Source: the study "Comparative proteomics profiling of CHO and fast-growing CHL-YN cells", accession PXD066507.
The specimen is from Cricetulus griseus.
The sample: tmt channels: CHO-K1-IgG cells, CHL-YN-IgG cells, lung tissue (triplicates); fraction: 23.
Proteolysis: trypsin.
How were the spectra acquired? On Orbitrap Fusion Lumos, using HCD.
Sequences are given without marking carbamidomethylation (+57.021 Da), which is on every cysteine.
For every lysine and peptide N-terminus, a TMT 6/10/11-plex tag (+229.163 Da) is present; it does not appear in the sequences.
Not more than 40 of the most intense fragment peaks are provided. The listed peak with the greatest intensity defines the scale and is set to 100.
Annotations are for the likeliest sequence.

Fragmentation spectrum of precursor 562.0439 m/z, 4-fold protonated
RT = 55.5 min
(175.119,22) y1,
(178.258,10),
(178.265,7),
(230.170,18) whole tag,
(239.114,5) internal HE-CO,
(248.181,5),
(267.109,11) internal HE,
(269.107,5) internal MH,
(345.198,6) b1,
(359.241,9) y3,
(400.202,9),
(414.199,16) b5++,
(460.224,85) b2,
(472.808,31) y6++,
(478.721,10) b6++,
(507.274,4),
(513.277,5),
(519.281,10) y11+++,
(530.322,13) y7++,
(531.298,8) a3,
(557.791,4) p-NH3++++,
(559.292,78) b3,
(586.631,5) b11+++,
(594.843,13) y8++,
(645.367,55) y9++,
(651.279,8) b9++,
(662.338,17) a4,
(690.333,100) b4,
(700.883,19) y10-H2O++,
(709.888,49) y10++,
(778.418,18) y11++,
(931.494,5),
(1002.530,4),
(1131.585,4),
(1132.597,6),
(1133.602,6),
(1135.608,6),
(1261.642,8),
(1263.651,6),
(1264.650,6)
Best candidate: DDVMHETEDVKEAIR
Match confidence: 0.99
PTMs: only the fixed ones
Monoisotopic mass: 2244.1462 Da
Mass error: +0.1 ppm
Matched intensity: 87%
Measured neutral mass: 2244.146 Da
Order not fixed by the main ion series: V10-K11, A13-I14